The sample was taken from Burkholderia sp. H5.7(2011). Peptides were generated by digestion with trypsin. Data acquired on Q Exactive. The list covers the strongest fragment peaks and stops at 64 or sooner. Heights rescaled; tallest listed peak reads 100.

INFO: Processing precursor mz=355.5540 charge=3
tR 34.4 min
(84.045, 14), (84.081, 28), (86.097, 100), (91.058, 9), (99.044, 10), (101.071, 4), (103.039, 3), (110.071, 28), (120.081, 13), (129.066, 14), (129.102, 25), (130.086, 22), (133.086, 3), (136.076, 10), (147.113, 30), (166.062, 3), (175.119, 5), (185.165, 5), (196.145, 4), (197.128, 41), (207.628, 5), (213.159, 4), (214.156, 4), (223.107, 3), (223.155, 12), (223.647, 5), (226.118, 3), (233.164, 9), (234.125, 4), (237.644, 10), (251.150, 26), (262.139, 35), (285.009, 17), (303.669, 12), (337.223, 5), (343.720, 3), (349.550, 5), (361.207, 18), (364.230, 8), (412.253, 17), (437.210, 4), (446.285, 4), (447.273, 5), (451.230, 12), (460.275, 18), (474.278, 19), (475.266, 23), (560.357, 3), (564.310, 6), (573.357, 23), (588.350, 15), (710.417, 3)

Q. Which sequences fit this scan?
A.
#1 QILHIVVDK | 99%

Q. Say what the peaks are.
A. 86.097 immonium L/I, 262.139 y_2, 147.113 y_1, 110.071 immonium H, 84.081 immonium K-NH3, 251.150 internal LH, 129.102 y_1-H2O, 573.357 y_5, 475.266 b_4-NH3, 130.086 y_1-NH3, 474.278 b_4-H2O, 460.275 y_4, 361.207 y_3, 412.253 y_7++, 588.350 b_5-NH3, 84.045 immonium Q-NH3, 223.155 internal LH-CO, 237.644 b_4-H2O++, 337.223 b_3-H2O, 349.550 p-H2O+++, 185.165 internal IV-CO, 214.156 a_2, 101.071 a_1, 213.159 internal IV, 710.417 y_6, 343.720 b_6-H2O++